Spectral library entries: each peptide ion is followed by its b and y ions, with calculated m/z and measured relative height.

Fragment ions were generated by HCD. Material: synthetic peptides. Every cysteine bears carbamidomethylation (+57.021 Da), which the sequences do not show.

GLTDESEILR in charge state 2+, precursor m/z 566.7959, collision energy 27
• 171.113, 54 (b2)
• 175.119, 19 (y1)
• 272.160, 21 (b3)
• 288.203, 17 (y2)
• 373.706, 1 (y6(2+))
• 387.187, 5 (b4)
• 401.287, 17 (y3)
• 431.219, 2 (y7(2+))
• 481.743, 36 (y8(2+))
• 516.230, 5 (b5)
• 530.330, 23 (y4)
• 538.285, 2 (y9(2+))
• 603.262, 2 (b6)
• 617.362, 75 (y5)
• 732.305, 1 (b7)
• 746.404, 67 (y6)
• 845.389, 2 (b8)
• 861.431, 77 (y7)
• 962.479, 100 (y8)

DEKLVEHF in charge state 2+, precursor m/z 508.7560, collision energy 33
• 166.086, 54 (y1)
• 245.077, 18 (b2)
• 303.145, 94 (y2)
• 373.172, 10 (b3)
• 386.721, 47 (y6(2+))
• 426.217, 25 (b7(2+))
• 432.188, 47 (y3)
• 451.243, 31 (y7(2+))
• 486.256, 35 (b4)
• 531.256, 62 (y4)
• 585.324, 12 (b5)
• 644.340, 100 (y5)
• 714.367, 34 (b6)
• 772.435, 45 (y6)
• 851.426, 14 (b7)

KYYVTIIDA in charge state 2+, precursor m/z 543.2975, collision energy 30
• 205.082, 100 (y2)
• 292.166, 3 (b2)
• 318.166, 14 (y3)
• 431.250, 1 (y4)
• 455.229, 7 (b3)
• 532.298, 1 (y5)
• 554.297, 15 (b4)
• 655.345, 26 (b5)
• 768.429, 75 (b6)
• 881.513, 22 (b7)
• 996.540, 9 (b8)

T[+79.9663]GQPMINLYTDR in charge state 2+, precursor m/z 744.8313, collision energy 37
• 175.119, 17 (y1)
• 239.043, 1 (b2)
• 290.146, 2 (y2)
• 367.101, 6 (b3)
• 391.194, 6 (y3)
• 554.257, 10 (y4)
• 561.784, 4 (y9(2+))
• 667.341, 7 (y5)
• 781.384, 20 (y6)
• 894.468, 21 (y7)
• 1025.508, 12 (y8)
• 1122.561, 100 (y9)
• 1307.641, 2 (y11)

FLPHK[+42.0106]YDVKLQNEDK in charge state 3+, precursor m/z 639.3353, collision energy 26
• 147.113, 5 (y1)
• 261.160, 12 (b2)
• 262.140, 6 (y2)
• 437.735, 3 (y7(2+))
• 487.269, 32 (y8(2+))
• 505.225, 2 (y4)
• 633.284, 3 (y5)
• 711.367, 11 (y11(2+))
• 746.368, 10 (y6)
• 779.897, 9 (y12(2+))
• 827.933, 1 (b13(2+))
• 828.440, 100 (b6)
• 885.446, 1 (b14(2+))
• 943.467, 8 (b7)
• 973.531, 1 (y8)
• 1042.536, 2 (b8)
• 1088.558, 1 (y9)
• 1421.727, 1 (y11)

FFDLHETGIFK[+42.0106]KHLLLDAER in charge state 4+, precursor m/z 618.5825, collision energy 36
• 175.119, 36 (y1)
• 375.199, 74 (y3)
• 410.171, 7 (b3)
• 483.772, 48 (y8(2+))
• 490.226, 33 (y4)
• 547.819, 7 (y9(2+))
• 603.310, 44 (y5)
• 632.872, 28 (y10(2+))
• 650.358, 49 (y16(3+))
• 688.053, 6 (y17(3+))
• 706.406, 46 (y11(2+))
• 716.394, 86 (y6)
• 726.395, 9 (y18(3+))
• 775.418, 8 (y19(3+))
• 791.459, 26 (y13(2+))
• 829.478, 90 (y7)
• 841.983, 64 (y14(2+))
• 906.504, 42 (y15(2+))
• 966.537, 100 (y8)
• 975.034, 11 (y16(2+))
• 1094.632, 37 (y9)
• 1264.737, 6 (y10)

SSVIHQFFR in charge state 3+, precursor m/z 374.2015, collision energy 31
• 175.071, 12 (b2)
• 175.119, 18 (y1)
• 322.187, 9 (y2)
• 367.690, 100 (y5(2+))
• 424.232, 23 (y6(2+))
• 469.256, 28 (y3)
• 473.767, 6 (y7(2+))
• 517.283, 8 (y8(2+))
• 597.314, 77 (y4)
• 734.373, 63 (y5)
• 847.457, 17 (y6)

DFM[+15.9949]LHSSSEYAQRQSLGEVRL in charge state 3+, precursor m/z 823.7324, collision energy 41
• 132.102, 8 (y1)
• 263.103, 86 (b2)
• 288.203, 14 (y2)
• 387.271, 89 (y3)
• 410.138, 68 (b3)
• 529.309, 5 (y9(2+))
• 573.336, 27 (y5)
• 628.857, 8 (y11(2+))
• 686.420, 11 (y6)
• 710.389, 19 (y12(2+))
• 773.452, 22 (y7)
• 774.910, 8 (y13(2+))
• 818.426, 16 (y14(2+))
• 861.942, 35 (y15(2+))
• 901.510, 27 (y8)
• 905.458, 100 (y16(2+))
• 973.988, 49 (y17(2+))
• 1030.530, 19 (y18(2+))

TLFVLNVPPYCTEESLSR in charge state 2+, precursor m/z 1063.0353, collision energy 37
• 175.119, 6 (y1)
• 215.139, 47 (b2)
• 262.151, 2 (y2)
• 362.207, 45 (b3)
• 375.235, 2 (y3)
• 461.276, 14 (b4)
• 462.267, 17 (y4)
• 574.360, 4 (b5)
• 591.310, 10 (y5)
• 621.277, 4 (y10(2+))
• 669.803, 13 (y11(2+))
• 688.403, 3 (b6)
• 720.352, 3 (y6)
• 787.471, 4 (b7)
• 821.400, 5 (y7)
• 981.431, 6 (y8)
• 1144.494, 4 (y9)
• 1241.547, 11 (y10)
• 1338.599, 100 (y11)
• 1437.668, 7 (y12)
• 1551.711, 8 (y13)
• 1664.795, 5 (y14)

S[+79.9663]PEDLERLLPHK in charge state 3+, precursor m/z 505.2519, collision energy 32
• 147.113, 30 (y1)
• 191.116, 2 (y3(2+))
• 265.058, 1 (b2)
• 284.172, 10 (y2)
• 381.224, 54 (y3)
• 446.772, 5 (y7(2+))
• 494.309, 10 (y4)
• 503.314, 24 (y8(2+))
• 560.827, 68 (y9(2+))
• 625.349, 74 (y10(2+))
• 673.875, 100 (y11(2+))
• 1005.620, 2 (y8)